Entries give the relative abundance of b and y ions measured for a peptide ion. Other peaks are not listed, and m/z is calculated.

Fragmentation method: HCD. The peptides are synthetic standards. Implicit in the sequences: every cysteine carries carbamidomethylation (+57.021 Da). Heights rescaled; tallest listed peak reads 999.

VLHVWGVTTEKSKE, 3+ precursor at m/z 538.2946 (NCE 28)
• 148.06   999 = y1
• 213.16   203 = b2
• 246.14   45 = y4^2
• 276.16   103 = y2
• 346.70   31 = b6^2
• 350.22   546 = b3
• 361.19   175 = y6^2
• 363.19   106 = y3
• 396.23   49 = b7^2
• 411.71   499 = y7^2
• 446.76   69 = b8^2
• 449.29   236 = b4
• 461.25   60 = y8^2
• 489.76   97 = y9^2
• 491.28   159 = y4
• 582.80   435 = y10^2
• 620.33   198 = y5
• 632.33   544 = y11^2
• 635.37   57 = b5
• 669.36   43 = b12^2
• 692.39   481 = b6
• 700.86   886 = y12^2
• 721.37   408 = y6
• 733.41   166 = b13^2
• 757.40   158 = y13^2
• 791.46   295 = b7
• 822.42   334 = y7
• 892.50   46 = b8
• 921.49   39 = y8
• 978.51   135 = y9
• 1164.59   113 = y10

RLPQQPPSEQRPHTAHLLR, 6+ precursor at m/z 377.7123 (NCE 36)
• 175.12   430 = y1
• 184.13   14 = b3^2
• 248.16   69 = b4^2
• 269.68   132 = y4^2
• 270.19   999 = b2
• 288.20   176 = y2
• 305.20   18 = y5^2
• 355.72   12 = y6^2
• 367.25   44 = b3
• 401.29   326 = y3
• 424.25   19 = y7^2
• 472.77   22 = y8^2
• 482.26   44 = y12^3
• 495.30   426 = b4
• 514.61   13 = y13^3
• 538.35   191 = y4
• 550.83   21 = y9^2
• 609.38   140 = y5
• 614.85   151 = y10^2
• 623.36   21 = b5
• 679.38   86 = y11^2
• 710.43   121 = y6
• 722.89   377 = y12^2
• 771.42   41 = y13^2
• 847.49   36 = y7
• 944.54   247 = y8

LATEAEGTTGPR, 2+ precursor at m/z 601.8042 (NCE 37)
• 175.12   27 = y1
• 185.13   348 = b2
• 272.17   41 = y2
• 286.18   100 = b3
• 329.19   112 = y3
• 415.22   18 = b4
• 430.24   122 = y4
• 486.26   6 = b5
• 509.74   4 = y10^2
• 531.29   96 = y5
• 545.26   4 = y11^2
• 588.31   689 = y6
• 615.30   3 = b6
• 672.32   3 = b7
• 717.35   597 = y7
• 788.39   999 = y8
• 917.43   374 = y9
• 1018.48   457 = y10
• 1089.52   167 = y11

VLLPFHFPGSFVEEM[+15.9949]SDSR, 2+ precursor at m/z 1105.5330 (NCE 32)
• 175.12   55 = y1
• 213.16   331 = b2
• 262.15   481 = y2
• 326.24   75 = b3
• 377.18   48 = y3
• 464.21   53 = y4
• 707.42   179 = b6
• 740.29   59 = y6
• 820.85   156 = y14^2
• 854.49   367 = b7
• 942.91   370 = y16^2
• 968.40   46 = y8
• 999.46   137 = y17^2
• 1259.52   44 = y11
• 1356.57   999 = y12
• 1503.64   257 = y13
• 1640.70   75 = y14
• 1884.82   93 = y16